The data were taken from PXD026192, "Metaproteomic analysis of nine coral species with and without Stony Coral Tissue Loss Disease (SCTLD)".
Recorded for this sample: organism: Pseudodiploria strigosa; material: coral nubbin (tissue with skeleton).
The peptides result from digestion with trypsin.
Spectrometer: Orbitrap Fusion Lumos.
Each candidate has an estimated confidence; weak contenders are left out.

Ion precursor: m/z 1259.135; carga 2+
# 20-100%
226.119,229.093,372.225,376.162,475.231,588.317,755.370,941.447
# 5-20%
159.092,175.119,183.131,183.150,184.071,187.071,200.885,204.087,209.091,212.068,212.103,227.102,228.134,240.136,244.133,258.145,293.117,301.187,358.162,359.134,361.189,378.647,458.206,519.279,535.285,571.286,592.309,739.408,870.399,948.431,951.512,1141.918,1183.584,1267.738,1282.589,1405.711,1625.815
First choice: NNFVLIYELLDEIADYGYPQK - near certain, 99%
PTMs: none; Molecular formula: C118H173N25O36; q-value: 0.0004; Precursor neutral mass: 2516.255 Da
Interpreted peaks: 187.071 = int AD, 212.068 = b2-NH3+, 226.119 = int PQ, 229.093 = b2+, 258.145 = y2-NH3+, 358.162 = int LDE, 359.134 = b3-NH3+, 361.189 = int NFV, 372.225 = y3+, 376.162 = b3+, 458.206 = b4-NH3+, 475.231 = b4+, 519.279 = int LIYE, 535.285 = y4+, 571.286 = b5-NH3+, 588.317 = b5+, 592.309 = y5+, 755.370 = y6+, 870.399 = y7+, 941.447 = y8+